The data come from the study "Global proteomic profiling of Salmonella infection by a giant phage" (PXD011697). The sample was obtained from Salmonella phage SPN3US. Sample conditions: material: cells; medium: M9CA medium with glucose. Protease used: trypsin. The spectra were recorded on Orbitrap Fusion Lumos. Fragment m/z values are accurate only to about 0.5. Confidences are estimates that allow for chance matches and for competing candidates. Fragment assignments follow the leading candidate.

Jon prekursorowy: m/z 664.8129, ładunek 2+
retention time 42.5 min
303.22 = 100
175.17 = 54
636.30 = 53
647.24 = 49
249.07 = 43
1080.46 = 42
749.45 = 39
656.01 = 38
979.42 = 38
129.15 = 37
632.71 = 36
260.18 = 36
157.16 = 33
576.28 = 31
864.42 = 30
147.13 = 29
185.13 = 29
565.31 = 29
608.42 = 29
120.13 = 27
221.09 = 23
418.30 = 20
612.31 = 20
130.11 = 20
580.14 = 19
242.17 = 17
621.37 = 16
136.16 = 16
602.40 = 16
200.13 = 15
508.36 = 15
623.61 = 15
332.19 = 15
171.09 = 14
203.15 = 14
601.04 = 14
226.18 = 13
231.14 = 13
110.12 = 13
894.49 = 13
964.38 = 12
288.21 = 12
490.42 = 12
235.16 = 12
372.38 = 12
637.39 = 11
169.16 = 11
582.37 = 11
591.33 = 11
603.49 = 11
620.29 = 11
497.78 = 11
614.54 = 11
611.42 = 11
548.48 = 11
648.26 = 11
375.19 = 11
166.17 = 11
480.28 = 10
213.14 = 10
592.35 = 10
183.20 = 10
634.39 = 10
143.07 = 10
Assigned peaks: 175.17 y1, 303.22 y2, 418.30 y3, 565.31 y4, 636.30 y5, 749.45 y6, 375.19 y6^2, 864.42 y7, 979.42 y8, 490.42 y8^2, 1080.46 y9, 591.33 y10^2, 249.07 b2, 580.14 b5, 157.16 y1-18, 231.14 b2-18, 332.19 b3-18, 221.09 a2, 656.01 p-18^2, 120.13 F immonium, 637.39 y5 iso1
Possible peptides: {"M(ox)TTDDLAFDKR": 0.99}
PTMs: oxidation on M1; Intensity explained: 48%; Cleavages seen: 10 of 10; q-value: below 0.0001; Observed mass: 1327.611 Da